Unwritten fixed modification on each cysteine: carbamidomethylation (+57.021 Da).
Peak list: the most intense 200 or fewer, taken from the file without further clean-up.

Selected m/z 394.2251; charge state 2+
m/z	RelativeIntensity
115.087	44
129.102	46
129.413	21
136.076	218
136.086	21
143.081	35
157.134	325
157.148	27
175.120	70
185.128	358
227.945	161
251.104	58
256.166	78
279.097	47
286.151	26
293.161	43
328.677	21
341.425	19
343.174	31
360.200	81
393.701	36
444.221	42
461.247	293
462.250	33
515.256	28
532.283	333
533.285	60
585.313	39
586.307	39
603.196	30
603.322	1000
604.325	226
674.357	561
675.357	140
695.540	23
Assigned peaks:
- internal AA-CO, 115.087
- internal AA, 143.081
- a(2), 157.134
- y(1), 175.120
- b(2), 185.128
- b(3), 256.166
- y(2)-NH3, 286.151
- y(6)-H2O 2+, 293.161
- y(7)-H2O 2+, 328.677
- y(3)-NH3, 343.174
- y(3), 360.200
- y(4)-NH3, 444.221
- y(4), 461.247
- y(4) M+1, 462.250
- y(5)-NH3, 515.256
- y(5), 532.283
- y(5) M+1, 533.285
- y(6)-H2O, 585.313
- y(6), 603.322
- y(6) M+1, 604.325
- y(7), 674.357
- y(7) M+1, 675.357
Putative IDs: {"LAAATGQR": "near certain, 99%"}
Modified residues: none
Chemical formula: C32H58N12O11
Bond coverage: 6 of 7
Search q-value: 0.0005

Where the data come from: Species in the dataset: Mus musculus and Heterocephalus glaber. Conditions of this sample: extract: in-gel tryptic digest. The proteins underwent trypsin digestion. Instrument: Orbitrap Exploris 480; fragmentation: HCD.